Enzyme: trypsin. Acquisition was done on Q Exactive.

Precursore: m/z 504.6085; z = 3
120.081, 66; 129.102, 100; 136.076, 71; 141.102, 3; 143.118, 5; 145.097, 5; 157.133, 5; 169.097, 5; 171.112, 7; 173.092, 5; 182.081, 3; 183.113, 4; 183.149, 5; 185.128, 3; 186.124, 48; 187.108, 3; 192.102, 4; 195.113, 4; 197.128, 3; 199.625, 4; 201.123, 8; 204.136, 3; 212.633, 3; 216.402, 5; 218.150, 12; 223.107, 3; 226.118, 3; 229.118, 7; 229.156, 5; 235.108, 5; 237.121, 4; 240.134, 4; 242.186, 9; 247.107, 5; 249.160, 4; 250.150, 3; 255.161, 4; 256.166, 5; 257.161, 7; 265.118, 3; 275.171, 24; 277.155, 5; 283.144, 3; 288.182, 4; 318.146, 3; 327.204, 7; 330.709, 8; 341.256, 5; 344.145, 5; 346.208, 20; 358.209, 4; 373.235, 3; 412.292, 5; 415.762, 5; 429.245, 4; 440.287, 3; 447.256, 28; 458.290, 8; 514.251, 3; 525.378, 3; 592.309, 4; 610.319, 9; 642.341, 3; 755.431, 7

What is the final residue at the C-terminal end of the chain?
Alanine, A.

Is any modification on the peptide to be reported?
No modification to report.

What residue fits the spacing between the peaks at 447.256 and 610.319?
Here the gap is 163.063, a match for tyrosine (Y) with its residue mass of 163.063.

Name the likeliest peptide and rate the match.
LKVALDDFYTAGKA
Confidence: high, 99%

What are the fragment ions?
120.081 = imm. F; 136.076 = imm. Y; 143.118 = int. VA-28; 145.097 = int. TA-28; 157.133 = int. AL-28; 171.112 = int. VA; 173.092 = int. TA; 185.128 = int. AL; 186.124 = int. GK; 201.123 = y2-17; 218.150 = y2; 229.118 = int. LD; 242.186 = b2; 247.107 = int. YT-18; 257.161 = y3-18; 265.118 = int. YT; 275.171 = y3; 341.256 = b3; 344.145 = int. LDD; 346.208 = y4; 358.209 = int. TAGK; 412.292 = b4; 429.245 = y5-18; 447.256 = y5; 525.378 = b5; 592.309 = y6-18; 610.319 = y6; 755.431 = b7

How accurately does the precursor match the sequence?
The mass error is +0.3 ppm, as the calculated m/z is 504.6083.

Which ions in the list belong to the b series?
b2, b3, b4, b5 and b7.

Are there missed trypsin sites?
Yes, 2: after K2 and K13.